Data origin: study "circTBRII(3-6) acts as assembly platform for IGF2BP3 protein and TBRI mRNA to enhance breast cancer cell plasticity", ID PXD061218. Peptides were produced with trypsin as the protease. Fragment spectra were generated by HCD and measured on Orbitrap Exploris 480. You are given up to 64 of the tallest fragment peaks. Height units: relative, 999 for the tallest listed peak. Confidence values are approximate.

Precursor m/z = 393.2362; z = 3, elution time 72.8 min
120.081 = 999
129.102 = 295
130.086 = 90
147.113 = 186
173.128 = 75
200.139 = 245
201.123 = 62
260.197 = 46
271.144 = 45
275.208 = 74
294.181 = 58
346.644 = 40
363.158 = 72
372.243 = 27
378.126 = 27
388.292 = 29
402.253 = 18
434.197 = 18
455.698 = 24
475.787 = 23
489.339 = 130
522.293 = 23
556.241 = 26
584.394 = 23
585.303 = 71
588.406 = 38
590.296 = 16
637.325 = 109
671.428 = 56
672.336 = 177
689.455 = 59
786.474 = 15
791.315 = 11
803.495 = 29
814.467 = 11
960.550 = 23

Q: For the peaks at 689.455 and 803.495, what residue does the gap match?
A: Peak-to-peak difference 114.040; matches asparagine (N), residue mass 114.043.

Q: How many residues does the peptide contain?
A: A total of 10 residues.

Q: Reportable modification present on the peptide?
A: Nope.

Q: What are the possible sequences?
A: NIFNTVTLKK
P(correct): 99%

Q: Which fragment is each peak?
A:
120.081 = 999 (imm. F)
129.102 = 295 (y1-H2O)
130.086 = 90 (y1-NH3)
147.113 = 186 (y1)
173.128 = 75 (internal TV-CO)
200.139 = 245 (a2)
201.123 = 62 (internal TV)
260.197 = 46 (n/a)
271.144 = 45 (n/a)
275.208 = 74 (y2)
294.181 = 58 (n/a)
346.644 = 40 (n/a)
363.158 = 72 (n/a)
372.243 = 27 (n/a)
378.126 = 27 (n/a)
388.292 = 29 (y3)
402.253 = 18 (y7 2+)
434.197 = 18 (n/a)
455.698 = 24 (n/a)
475.787 = 23 (y8 2+)
489.339 = 130 (y4)
522.293 = 23 (n/a)
556.241 = 26 (n/a)
584.394 = 23 (n/a)
585.303 = 71 (n/a)
588.406 = 38 (y5)
590.296 = 16 (b5)
637.325 = 109 (n/a)
671.428 = 56 (n/a)
672.336 = 177 (b6-NH3)
689.455 = 59 (y6)
786.474 = 15 (y7-NH3)
791.315 = 11 (n/a)
803.495 = 29 (y7)
814.467 = 11 (n/a)
960.550 = 23 (n/a)

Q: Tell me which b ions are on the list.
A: b5.